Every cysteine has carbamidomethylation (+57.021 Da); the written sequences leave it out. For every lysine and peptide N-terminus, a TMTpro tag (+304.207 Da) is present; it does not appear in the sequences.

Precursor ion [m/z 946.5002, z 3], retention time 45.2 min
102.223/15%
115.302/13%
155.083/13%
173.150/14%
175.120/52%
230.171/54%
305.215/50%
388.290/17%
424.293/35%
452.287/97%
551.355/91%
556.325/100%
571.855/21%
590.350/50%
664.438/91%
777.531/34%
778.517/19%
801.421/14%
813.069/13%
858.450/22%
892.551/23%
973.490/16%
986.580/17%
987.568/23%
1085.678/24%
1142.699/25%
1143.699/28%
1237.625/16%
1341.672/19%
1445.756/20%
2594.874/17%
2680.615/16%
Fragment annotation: 175.120 -> y1 | 556.325 -> y6 | 1085.678 -> y8 | 1142.699 -> y9 | 571.855 -> y9^2 | 858.450 -> y14^2 | 973.490 -> y16^2 | 452.287 -> b1 | 551.355 -> b2 | 664.438 -> b3 | 777.531 -> b4 | 892.551 -> b5 | 1237.625 -> b8 | 424.293 -> a1 | 155.083 -> internal-GP | 305.215 -> intact tag | 1143.699 -> y9 isotope
Match: FVLLDDDDAEEEGPKPGLGGR
Probability: 0.99
PTMs: only the fixed ones
Elemental formula: C112[13C]14H199N27[15N]4O42
Calculated monoisotopic mass: 2836.4740 Da
Error: +1.7 ppm
Species: Mus musculus
Observed mass: 2836.479 Da
Residues whose order the peaks leave open: A9-E12, P14-K15, P16-G20

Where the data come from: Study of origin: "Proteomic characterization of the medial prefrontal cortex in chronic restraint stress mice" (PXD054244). Organism: Mus musculus. Experimental condition: material: medial prefrontal cortex. Enzymatic digestion was performed using trypsin. The peptides were measured on Orbitrap Fusion Lumos.